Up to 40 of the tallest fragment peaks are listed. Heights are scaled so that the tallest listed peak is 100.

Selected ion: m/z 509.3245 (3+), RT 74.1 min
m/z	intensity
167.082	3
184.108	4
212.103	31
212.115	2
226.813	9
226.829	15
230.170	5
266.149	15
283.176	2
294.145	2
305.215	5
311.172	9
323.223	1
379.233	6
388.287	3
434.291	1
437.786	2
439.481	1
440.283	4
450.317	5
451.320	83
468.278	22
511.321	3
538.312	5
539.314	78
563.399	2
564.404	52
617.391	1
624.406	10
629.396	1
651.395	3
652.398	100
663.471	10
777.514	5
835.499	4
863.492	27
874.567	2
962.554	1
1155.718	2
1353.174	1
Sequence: (+304.21)-YALPNVIK(+304.21)
Est. probability: 0.99
Other candidates: none in contention
Precursor mass error: -0.5 ppm
Share of listed intensity explained: 84%
Bond coverage: 7 of 7
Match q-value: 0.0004
Precursor neutral mass: 1524.952 Da
Residues the ladder does not order: none
Fragment ions:
m/z 652.398: b3
m/z 451.320: y1
m/z 539.314: b2
m/z 564.404: y2
m/z 212.103: PN internal
m/z 863.492: b5
m/z 468.278: b1
m/z 624.406: a3
m/z 663.471: y3
m/z 311.172: PNV internal
m/z 777.514: y4
m/z 305.215: cleaved tag
m/z 440.283: a1
m/z 184.108: PN-CO internal
m/z 835.499: a5
m/z 511.321: a2
m/z 874.567: y5
m/z 437.786: y5++
m/z 962.554: b6
m/z 434.291: y1-NH3

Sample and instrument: Digestion protease: trypsin. Spectra from Orbitrap Fusion Lumos.